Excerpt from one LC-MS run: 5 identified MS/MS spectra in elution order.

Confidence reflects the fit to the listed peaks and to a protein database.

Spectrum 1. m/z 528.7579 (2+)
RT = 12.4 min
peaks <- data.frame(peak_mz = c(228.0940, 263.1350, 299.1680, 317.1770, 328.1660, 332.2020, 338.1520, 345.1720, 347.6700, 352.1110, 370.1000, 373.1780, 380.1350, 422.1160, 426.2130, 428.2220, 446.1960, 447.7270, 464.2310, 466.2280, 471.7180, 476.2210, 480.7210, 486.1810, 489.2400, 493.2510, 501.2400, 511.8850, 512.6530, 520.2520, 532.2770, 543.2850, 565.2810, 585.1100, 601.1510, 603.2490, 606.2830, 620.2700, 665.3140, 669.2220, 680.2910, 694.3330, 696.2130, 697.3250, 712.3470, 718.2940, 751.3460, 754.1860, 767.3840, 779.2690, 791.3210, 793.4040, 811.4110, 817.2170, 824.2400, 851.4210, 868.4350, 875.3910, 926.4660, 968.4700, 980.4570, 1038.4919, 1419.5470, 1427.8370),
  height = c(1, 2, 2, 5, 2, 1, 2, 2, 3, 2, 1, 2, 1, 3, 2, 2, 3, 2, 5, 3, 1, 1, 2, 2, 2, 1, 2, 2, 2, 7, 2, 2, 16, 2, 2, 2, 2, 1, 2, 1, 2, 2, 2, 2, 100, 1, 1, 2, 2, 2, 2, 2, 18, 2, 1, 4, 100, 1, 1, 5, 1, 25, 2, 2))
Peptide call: STGVFTTTDK
Estimated probability: 0.99
Annotated peaks: y4 (464.2310), y5 (565.2810), y6 (712.3470), y7 (811.4110), y8 (868.4350), b4 (345.1720), b7 (694.3330), y6-H2O²⁺ (347.6700), y7-H2O (793.4040), y8-NH3²⁺ (426.2130), b3-H2O (228.0940), a4 (317.1770), prec-NH3²⁺ (520.2520)

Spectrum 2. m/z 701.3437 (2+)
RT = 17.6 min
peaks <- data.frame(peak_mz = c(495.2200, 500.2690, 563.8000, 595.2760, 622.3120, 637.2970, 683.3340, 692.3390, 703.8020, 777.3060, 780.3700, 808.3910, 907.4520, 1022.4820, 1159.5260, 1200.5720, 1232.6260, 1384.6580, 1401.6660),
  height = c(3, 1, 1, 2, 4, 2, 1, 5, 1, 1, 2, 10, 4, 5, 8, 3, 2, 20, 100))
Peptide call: ELHDVWSTGTTR
Estimated probability: 0.90
Annotated peaks: y6 (622.3120), y7 (808.3910), y8 (907.4520), y9 (1022.4820), y10 (1159.5260), b4 (495.2200), b6 (780.3700), prec-H2O²⁺ (692.3390), prec (1401.6660)

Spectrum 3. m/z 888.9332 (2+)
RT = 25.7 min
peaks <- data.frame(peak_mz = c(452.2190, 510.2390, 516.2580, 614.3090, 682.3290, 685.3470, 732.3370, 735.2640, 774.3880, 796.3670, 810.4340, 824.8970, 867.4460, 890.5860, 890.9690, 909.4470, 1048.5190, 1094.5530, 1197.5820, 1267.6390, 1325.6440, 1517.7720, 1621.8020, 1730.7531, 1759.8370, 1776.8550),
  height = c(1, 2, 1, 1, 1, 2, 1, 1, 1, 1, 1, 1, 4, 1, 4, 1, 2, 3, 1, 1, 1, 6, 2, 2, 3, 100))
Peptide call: GAMHLATNIDSTLPQAH
Estimated probability: 0.90
Annotated peaks: y4 (452.2190), y12 (1267.6390), y14 (1517.7720), y15²⁺ (824.8970), b5 (510.2390), b7 (682.3290), b8 (796.3670), b9 (909.4470), b13 (1325.6440), b16 (1621.8020), prec (1776.8550)

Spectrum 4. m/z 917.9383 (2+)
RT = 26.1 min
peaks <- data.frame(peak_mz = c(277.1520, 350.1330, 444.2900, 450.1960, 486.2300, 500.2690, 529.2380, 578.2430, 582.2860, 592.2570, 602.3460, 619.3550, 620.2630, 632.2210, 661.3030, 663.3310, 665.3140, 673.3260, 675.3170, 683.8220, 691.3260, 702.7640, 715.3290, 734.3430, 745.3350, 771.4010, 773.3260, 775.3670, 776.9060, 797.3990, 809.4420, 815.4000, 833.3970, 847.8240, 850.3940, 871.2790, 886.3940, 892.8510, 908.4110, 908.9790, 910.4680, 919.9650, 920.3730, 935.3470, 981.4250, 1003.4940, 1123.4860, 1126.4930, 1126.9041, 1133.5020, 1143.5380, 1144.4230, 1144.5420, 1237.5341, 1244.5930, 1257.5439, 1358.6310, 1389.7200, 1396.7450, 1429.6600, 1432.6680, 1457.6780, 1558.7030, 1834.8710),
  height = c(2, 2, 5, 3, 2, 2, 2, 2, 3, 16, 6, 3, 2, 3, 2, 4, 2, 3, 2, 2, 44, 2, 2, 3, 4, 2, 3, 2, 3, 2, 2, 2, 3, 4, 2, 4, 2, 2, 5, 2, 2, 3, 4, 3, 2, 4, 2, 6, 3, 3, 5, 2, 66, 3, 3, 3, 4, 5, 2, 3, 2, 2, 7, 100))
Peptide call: YLEADVPQSDN[Deamidated]GTPSIK
Estimated probability: 0.85
Annotated peaks: y6 (602.3460), y11 (1144.5420), y13 (1358.6310), y14 (1429.6600), y14²⁺ (715.3290), y15 (1558.7030), b2 (277.1520), b5 (592.2570), b6 (691.3260), a6 (663.3310)

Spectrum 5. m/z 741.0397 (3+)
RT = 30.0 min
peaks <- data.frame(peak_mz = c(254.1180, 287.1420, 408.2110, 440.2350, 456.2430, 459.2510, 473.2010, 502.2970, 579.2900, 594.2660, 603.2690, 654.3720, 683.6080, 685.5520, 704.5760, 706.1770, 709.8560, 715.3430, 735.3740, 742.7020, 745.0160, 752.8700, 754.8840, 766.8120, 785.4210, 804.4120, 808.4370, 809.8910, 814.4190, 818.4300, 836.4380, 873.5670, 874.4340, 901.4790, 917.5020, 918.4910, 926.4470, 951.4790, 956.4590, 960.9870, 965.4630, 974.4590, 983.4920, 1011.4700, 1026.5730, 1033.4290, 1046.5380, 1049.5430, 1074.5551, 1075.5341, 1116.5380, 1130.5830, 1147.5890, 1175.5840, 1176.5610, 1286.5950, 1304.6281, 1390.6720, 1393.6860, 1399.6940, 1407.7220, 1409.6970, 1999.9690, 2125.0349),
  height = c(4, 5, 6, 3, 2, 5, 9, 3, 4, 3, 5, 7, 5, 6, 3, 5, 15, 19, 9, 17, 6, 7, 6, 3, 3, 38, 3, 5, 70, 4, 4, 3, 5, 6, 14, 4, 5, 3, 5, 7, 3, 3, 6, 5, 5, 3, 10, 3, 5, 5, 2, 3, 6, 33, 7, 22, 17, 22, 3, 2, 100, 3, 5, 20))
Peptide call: NRPAFEVPYTEISNTNLAGK
Estimated probability: 0.99
Annotated peaks: y5 (502.2970), y8 (804.4120), y9 (917.5020), y9²⁺ (459.2510), y10 (1046.5380), y11 (1147.5890), y13 (1407.7220), y15²⁺ (818.4300), b6 (715.3430), b7 (814.4190), b8²⁺ (456.2430), b9 (1074.5551), b10 (1175.5840), b11 (1304.6281), b13²⁺ (752.8700), b14²⁺ (809.8910), y11-NH3 (1130.5830), y13-NH3 (1390.6720), b10-H2O²⁺ (579.2900), b11-H2O (1286.5950), b12-H2O (1399.6940), b17-NH3²⁺ (965.4630), b18-H2O (1999.9690), prec-NH3³⁺ (735.3740)

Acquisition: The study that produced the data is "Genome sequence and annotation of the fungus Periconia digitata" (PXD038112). The sample was obtained from Periconia digitata. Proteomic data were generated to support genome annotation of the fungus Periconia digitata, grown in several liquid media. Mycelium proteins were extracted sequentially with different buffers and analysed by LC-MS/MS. Sample details: strain: Y3 (CNCM I-4278); material: mycelium. Protein cleavage by trypsin. Acquisition was done on timsTOF Pro.